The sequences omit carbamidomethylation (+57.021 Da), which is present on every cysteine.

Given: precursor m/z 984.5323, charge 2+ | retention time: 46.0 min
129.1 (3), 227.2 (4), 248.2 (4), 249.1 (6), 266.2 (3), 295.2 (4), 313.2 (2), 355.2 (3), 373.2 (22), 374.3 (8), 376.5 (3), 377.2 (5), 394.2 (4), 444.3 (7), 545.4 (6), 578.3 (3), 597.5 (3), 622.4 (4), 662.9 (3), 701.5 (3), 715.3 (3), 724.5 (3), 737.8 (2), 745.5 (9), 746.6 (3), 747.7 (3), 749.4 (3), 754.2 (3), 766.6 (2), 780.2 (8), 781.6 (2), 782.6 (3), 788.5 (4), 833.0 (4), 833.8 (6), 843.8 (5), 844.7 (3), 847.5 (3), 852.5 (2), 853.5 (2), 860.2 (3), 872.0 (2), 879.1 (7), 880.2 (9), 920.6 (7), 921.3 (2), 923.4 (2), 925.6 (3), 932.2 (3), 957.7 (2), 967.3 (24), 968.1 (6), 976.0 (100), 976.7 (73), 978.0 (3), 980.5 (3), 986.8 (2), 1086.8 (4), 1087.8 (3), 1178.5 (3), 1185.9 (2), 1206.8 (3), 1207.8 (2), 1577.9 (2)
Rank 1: QHQFNKVELVSITAPEK
Assignment confidence: secure, 99%
Other candidates: none
PTMs: none; Elemental formula: C88H142N24O27; Calculated monoisotopic mass: 1967.0476 Da; Precursor mass error: +1.2 ppm; Backbone bonds with an ion: 8 of 16; Protein: Serine--tRNA ligase (serS, A9VY49); Position in protein: 278-294; Organism: Methylorubrum extorquens; Precursor neutral mass: 1967.050 Da; Order not fixed by the main ion series: F4-E8, L9-V10, S11-I12, P15-K17
Marked peaks:
129.1 3 ?
227.2 4 ?
248.2 4 b(2)-18
249.1 6 b(2)-17
266.2 3 b(2)
295.2 4 ?
313.2 2 ?
355.2 3 y(3)-18
373.2 22 y(3)
374.3 8 y(3) iso1
376.5 3 ?
377.2 5 b(3)-17
394.2 4 b(3)
444.3 7 y(4)
545.4 6 y(5)
578.3 3 ?
597.5 3 ?
622.4 4 ?
662.9 3 ?
701.5 3 ?
715.3 3 ?
724.5 3 ?
737.8 2 ?
745.5 9 y(7)
746.6 3 y(7) iso1
747.7 3 ?
749.4 3 ?
754.2 3 ?
766.6 2 b(6)-17
780.2 8 ?
781.6 2 ?
782.6 3 ?
788.5 4 ?
833.0 4 ?
833.8 6 ?
843.8 5 ?
844.7 3 ?
847.5 3 ?
852.5 2 ?
853.5 2 ?
860.2 3 ?
872.0 2 ?
879.1 7 ?
880.2 9 ?
920.6 7 y(16)^2
921.3 2 ?
923.4 2 ?
925.6 3 ?
932.2 3 ?
957.7 2 y(9)
967.3 24 ?
968.1 6 ?
976.0 100 prec-18^2
976.7 73 ?
978.0 3 ?
980.5 3 ?
986.8 2 ?
1086.8 4 ?
1087.8 3 ?
1178.5 3 ?
1185.9 2 ?
1206.8 3 b(10)-17
1207.8 2 b(10)-17 iso1
1577.9 2 b(14)-18

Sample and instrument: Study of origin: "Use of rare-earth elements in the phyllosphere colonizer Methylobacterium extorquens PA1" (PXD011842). This one is from Methylorubrum extorquens PA1. Protein cleavage by trypsin. Note that the data were acquired on Orbitrap Fusion with HCD fragmentation. Expect fragment mass errors of up to 0.5 m/z.